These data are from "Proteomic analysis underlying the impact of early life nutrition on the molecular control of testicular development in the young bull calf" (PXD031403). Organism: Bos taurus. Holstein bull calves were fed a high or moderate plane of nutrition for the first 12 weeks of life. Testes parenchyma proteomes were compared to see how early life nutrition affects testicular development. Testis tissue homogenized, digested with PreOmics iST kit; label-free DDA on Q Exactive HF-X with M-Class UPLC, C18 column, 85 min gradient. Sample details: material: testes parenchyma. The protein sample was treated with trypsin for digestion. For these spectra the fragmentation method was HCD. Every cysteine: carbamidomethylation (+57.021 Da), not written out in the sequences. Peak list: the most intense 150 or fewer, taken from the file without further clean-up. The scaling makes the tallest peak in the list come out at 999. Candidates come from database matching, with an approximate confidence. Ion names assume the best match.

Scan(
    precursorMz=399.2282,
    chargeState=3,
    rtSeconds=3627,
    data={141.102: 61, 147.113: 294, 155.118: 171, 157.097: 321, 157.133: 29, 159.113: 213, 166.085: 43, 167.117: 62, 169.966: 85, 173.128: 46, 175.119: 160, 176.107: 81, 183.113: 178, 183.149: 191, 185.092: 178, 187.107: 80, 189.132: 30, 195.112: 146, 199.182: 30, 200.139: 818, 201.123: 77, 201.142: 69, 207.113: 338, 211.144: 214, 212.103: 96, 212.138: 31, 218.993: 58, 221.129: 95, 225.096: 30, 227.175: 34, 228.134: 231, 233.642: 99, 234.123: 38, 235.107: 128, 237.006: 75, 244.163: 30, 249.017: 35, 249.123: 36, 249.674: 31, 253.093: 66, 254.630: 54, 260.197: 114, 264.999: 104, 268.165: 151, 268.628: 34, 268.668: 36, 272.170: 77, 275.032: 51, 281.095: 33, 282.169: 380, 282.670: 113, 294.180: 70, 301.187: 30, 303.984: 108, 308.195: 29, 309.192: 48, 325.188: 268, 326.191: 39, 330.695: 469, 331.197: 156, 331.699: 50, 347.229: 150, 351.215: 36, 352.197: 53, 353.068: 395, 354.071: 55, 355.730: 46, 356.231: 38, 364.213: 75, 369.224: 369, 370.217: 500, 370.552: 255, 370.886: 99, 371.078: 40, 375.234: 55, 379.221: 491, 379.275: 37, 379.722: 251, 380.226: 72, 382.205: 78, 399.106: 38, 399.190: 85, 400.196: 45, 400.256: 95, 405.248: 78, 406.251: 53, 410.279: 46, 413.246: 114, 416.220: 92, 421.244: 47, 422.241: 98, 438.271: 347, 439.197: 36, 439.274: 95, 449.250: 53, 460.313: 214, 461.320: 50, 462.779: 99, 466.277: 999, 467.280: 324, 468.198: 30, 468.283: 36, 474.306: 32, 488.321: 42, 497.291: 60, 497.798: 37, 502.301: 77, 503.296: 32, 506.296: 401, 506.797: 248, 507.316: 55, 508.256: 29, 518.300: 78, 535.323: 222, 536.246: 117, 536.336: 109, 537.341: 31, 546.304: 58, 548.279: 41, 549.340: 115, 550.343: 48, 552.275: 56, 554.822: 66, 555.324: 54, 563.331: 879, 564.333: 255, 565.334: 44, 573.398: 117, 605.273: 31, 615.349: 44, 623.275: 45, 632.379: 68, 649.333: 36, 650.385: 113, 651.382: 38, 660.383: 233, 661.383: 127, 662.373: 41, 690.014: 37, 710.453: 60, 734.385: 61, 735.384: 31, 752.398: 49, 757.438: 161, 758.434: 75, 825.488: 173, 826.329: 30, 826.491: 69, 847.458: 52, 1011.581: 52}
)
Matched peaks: 370.217 -> y10^3+ | 506.296 -> y9^2+ | 157.097 -> a2 | 147.113 -> y1 | 370.552 -> y10^3+ 13C | 506.797 -> y9^2+ 13C | 460.313 -> y4 | 185.092 -> b2 | 825.488 -> y7 | 347.229 -> y3 | 573.398 -> y5 | 260.197 -> y2 | 413.246 -> y7^2+ | 462.779 -> y8^2+ | 370.886 -> y10^3+ 13C2 | 416.220 -> b8-H2O^2+ | 826.491 -> y7 13C | 554.822 -> y10^2+ | 710.453 -> y6 | 497.291 -> y9-H2O^2+ | 546.304 -> y10-NH3^2+ | 555.324 -> y10^2+ 13C | 1011.581 -> y9 | 461.320 -> y4 13C | 355.730 -> y6^2+ | 623.275 -> b6 | 356.231 -> y6^2+ 13C | 605.273 -> b6-H2O
Match: SPSVDHLLSIK [99%]
PTMs: none; Molecular formula: C53H90N14O17; Theoretical neutral mass: 1194.6608 Da; Matched intensity: 22%; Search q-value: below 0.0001; Protein: Serine/threonine kinase 31 (STK31, A0AAA9TTV1); Measured neutral mass: 1194.663 Da; Order taken from the database: none